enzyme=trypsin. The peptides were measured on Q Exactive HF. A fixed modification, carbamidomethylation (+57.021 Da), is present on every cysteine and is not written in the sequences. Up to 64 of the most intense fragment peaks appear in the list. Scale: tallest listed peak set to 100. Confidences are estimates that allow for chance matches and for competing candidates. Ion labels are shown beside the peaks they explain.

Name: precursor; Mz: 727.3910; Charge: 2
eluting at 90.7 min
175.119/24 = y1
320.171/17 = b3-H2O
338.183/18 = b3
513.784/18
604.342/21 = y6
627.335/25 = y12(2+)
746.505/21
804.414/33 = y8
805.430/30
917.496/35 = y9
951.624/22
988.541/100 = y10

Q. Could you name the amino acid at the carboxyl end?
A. The residue is arginine (R).

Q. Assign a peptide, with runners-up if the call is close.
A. LSHQAIAEAIGSTR (confidence 99%)

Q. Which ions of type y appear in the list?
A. y1, y6, y8, y9, y10 and y12.